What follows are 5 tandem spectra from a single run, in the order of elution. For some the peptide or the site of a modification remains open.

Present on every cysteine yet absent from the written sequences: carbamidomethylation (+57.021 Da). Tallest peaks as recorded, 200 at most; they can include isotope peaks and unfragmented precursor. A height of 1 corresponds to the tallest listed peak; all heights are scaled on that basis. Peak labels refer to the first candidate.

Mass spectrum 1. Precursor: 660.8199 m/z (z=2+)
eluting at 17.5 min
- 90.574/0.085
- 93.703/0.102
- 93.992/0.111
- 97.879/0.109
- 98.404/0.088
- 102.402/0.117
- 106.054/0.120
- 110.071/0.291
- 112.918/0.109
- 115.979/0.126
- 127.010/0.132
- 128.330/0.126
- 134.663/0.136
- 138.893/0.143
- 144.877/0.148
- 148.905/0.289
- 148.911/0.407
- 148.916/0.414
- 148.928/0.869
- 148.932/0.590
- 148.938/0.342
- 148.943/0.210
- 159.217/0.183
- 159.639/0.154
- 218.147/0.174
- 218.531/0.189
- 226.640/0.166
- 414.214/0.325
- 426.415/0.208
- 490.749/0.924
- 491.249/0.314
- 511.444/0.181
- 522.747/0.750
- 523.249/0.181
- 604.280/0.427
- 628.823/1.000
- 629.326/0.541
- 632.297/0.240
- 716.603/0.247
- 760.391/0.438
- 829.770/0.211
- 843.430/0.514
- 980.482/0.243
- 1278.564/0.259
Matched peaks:
- y(5), 632.30
- y(6), 760.39
- y(8)++, 522.75
- y(9)++, 604.28
- b(3), 414.21
- y(7)-CH4SO, 843.43
- y(8)-CH4SO++, 490.75
- prec-CH4SO++, 628.82
- imm H, 110.07
- y(8)-CH4SO++ 13C, 491.25
- y(8)++ 13C, 523.25
- prec-CH4SO++ 13C, 629.33
ID: IYHM(ox)KEQAER
Confidence: 80%
Competing matches: another sequence or form (20%)

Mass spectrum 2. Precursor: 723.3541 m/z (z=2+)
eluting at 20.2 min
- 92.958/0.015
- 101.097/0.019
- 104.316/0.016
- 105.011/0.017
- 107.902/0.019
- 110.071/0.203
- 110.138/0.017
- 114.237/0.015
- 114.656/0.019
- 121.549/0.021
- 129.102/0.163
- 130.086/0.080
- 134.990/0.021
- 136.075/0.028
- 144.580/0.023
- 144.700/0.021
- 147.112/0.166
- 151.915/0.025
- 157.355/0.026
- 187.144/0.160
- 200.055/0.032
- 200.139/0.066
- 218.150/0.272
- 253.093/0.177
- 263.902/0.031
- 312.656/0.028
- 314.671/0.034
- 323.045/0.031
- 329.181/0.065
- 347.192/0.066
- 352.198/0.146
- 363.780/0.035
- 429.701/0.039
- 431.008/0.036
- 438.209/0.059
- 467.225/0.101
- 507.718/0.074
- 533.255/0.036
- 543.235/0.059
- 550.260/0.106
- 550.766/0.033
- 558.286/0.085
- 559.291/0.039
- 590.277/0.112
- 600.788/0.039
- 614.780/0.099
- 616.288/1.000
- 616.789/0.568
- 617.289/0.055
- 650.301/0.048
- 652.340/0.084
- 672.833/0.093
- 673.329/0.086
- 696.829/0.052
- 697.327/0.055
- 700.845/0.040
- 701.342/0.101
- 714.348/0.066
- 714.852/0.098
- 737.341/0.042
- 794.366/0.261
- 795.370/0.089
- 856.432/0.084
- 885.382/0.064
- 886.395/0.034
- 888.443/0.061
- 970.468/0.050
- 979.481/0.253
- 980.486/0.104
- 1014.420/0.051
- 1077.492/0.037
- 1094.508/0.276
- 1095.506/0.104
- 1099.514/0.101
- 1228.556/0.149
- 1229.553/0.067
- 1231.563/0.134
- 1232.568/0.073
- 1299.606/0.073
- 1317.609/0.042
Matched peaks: nothing assigned
ID: not identified

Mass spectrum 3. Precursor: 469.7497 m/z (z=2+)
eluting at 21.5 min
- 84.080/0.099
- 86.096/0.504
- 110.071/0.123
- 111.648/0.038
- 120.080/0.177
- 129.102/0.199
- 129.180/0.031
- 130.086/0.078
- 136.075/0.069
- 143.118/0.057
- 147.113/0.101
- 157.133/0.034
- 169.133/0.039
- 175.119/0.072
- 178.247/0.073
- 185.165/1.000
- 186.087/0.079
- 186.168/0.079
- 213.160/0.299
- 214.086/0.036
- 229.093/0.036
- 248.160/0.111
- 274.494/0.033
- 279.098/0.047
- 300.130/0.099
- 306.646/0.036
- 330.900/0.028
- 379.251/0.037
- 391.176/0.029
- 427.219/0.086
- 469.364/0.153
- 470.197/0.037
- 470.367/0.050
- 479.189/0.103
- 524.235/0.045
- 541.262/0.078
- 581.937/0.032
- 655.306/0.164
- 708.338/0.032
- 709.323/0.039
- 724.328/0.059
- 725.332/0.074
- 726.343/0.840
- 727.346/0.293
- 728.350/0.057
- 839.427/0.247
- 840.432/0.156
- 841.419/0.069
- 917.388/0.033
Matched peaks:
- y(1), 175.12
- y(6), 726.34
- y(7), 839.43
- b(2), 213.16
- y(6)-H2O, 708.34
- y(6)-NH3, 709.32
- a(2), 185.17
- imm L/I, 86.10
- imm Y, 136.08
- a(2) 13C, 186.17
- y(6) 13C, 727.35
- y(6) 13C2, 728.35
- y(7) 13C, 840.43
ID: VLSAYETR
Confidence: 30%
Competing matches: another sequence or form (70%)

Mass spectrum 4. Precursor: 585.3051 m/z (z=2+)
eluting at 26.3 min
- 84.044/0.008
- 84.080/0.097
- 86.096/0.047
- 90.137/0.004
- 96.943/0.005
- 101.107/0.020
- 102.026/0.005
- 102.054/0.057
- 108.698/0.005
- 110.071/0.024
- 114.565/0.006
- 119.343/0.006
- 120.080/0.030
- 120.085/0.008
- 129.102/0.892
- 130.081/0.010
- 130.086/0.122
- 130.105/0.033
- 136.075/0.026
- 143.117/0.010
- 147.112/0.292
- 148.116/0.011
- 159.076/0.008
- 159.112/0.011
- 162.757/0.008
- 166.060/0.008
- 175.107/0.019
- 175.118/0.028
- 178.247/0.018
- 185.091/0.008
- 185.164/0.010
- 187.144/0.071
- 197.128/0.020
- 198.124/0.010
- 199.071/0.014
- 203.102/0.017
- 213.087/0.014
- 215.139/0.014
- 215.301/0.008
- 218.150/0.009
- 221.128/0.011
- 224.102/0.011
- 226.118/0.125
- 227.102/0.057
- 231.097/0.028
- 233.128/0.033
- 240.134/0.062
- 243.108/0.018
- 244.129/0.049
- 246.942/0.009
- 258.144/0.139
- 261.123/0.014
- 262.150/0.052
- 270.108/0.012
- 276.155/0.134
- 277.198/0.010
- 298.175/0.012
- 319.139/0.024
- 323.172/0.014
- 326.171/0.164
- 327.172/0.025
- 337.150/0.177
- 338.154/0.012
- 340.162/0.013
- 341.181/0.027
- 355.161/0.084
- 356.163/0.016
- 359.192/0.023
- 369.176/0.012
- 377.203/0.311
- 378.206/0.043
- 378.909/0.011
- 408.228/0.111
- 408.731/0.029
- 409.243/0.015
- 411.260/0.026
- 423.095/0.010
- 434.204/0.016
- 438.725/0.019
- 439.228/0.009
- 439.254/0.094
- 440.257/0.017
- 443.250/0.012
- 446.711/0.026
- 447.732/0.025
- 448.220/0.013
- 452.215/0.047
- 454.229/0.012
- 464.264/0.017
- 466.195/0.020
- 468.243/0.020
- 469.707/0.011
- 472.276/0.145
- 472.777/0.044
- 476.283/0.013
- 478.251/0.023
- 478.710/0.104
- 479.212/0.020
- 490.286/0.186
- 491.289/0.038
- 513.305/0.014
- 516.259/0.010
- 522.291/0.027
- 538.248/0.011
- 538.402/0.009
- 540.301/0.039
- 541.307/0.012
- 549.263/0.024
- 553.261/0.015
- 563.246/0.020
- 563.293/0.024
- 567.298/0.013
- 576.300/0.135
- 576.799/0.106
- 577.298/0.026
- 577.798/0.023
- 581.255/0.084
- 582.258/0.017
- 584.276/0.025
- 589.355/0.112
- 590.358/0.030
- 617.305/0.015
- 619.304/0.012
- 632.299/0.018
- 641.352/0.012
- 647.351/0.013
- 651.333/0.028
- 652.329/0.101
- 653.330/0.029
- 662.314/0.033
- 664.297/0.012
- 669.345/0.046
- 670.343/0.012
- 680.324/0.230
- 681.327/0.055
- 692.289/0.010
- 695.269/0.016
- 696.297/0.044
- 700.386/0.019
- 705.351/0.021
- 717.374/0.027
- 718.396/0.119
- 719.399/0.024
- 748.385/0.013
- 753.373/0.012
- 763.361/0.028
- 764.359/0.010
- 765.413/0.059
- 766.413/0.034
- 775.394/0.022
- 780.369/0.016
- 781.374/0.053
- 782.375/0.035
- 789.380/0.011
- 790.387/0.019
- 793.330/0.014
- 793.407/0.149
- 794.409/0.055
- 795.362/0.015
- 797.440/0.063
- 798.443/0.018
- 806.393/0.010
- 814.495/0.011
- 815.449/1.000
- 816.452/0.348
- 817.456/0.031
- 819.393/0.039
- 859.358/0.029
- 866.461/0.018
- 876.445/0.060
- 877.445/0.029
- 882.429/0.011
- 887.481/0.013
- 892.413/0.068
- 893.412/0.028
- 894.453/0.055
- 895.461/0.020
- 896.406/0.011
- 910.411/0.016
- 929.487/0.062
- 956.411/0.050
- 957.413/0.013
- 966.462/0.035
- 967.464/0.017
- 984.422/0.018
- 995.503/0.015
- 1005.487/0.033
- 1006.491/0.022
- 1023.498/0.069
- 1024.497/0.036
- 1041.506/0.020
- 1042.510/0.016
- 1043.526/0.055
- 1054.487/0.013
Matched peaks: nothing assigned
ID: not identified

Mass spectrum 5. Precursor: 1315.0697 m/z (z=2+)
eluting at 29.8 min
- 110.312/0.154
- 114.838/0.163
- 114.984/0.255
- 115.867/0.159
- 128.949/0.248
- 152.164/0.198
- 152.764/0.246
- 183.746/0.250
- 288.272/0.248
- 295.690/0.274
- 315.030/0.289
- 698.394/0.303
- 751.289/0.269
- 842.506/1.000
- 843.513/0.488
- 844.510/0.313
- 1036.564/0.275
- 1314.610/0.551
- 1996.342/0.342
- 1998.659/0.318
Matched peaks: nothing assigned
ID: no reliable match

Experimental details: The specimen is from Prevotella intermedia ATCC 25611 = DSM 20706. Experimental condition: strain: ATCC 25611. Enzyme: trypsin. The peptides were measured on Orbitrap Fusion Lumos.